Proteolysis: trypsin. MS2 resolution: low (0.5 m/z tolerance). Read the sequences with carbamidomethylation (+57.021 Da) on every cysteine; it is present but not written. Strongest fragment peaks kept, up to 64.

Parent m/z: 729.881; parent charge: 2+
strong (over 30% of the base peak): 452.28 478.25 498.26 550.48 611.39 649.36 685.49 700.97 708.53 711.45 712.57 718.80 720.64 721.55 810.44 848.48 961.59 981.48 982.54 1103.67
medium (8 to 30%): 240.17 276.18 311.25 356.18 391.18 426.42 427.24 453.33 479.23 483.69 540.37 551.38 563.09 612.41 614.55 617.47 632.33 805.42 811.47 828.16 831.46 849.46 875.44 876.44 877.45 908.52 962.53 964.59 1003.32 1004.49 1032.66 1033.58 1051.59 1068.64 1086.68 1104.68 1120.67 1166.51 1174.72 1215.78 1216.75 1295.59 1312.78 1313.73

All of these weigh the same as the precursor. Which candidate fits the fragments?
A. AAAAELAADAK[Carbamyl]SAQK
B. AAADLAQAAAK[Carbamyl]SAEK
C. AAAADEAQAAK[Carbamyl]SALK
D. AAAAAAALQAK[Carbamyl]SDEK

AAAAAAALQAK[Carbamyl]SDEK, candidate D. How many b and y ions match? 2 for A, 3 for B, 2 for C and 18 for D.

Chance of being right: 90%
Fragment matches: y2 (276.18), b5 (356.18), y3 (391.18), b6 (427.24), y4 (478.25), y4 isotope (479.23), b7 (498.26), b8 (611.39), b8 isotope (612.41), y5-NH3 (632.33), y5 (649.36), p-H2O^2 (720.64), b10 (810.44), b10 isotope (811.47), y7-NH3 (831.46), y7 (848.48), y7 isotope (849.46), y8 (961.59), y8 isotope (962.53), b11-NH3 (964.59), b11 (981.48), b11 isotope (982.54), y9 (1032.66), y9 isotope (1033.58), b12-NH3 (1051.59), b12 (1068.64), y10 (1103.67), y10 isotope (1104.68), b13-NH3 (1166.51), y11 (1174.72), b14-NH3 (1295.59), b14 (1312.78), b14 isotope (1313.73)